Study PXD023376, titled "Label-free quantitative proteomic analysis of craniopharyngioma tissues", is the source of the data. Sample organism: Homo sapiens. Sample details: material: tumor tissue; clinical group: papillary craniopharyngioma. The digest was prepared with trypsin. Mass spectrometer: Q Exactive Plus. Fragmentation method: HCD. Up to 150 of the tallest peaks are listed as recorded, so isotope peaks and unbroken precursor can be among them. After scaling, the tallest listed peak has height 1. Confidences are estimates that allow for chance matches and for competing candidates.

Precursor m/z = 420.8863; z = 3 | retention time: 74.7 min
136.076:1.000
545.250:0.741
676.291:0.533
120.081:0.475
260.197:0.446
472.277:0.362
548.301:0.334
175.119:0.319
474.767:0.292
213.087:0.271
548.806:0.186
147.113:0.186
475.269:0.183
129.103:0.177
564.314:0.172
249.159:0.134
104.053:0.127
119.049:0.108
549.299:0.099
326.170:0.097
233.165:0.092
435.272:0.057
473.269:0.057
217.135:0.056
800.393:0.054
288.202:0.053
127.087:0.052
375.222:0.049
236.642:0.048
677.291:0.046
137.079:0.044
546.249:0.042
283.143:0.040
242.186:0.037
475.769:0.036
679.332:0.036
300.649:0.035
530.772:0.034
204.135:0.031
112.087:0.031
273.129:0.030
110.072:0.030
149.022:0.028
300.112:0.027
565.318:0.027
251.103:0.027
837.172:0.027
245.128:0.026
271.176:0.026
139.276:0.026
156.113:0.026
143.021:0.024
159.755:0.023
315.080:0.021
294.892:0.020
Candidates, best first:
1) C[Carbamidomethyl]RLDMIPDLK (prob. 0.99)
PTMs: carbamidomethylation on C1; Bonds covered: 6 of 9; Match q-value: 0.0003; Protein match: Myoferlin (MYOF, Q9NZM1); Position in protein: 1919-1928; Species: Homo sapiens; Order not fixed by the main ion series: C1-D4
Peak labels: 104.053 is imm M, 112.087 is imm R-NH3, 129.103 is y1-H2O, 147.113 is y1, 236.642 is y4++, 242.186 is y2-H2O, 260.197 is y2, 273.129 is b4++, 300.112 is b2-NH3, 326.170 is IPD internal, 375.222 is y3, 472.277 is y4, 545.250 is b4, 546.249 is b4 13C, 676.291 is b5, 677.291 is b5 13C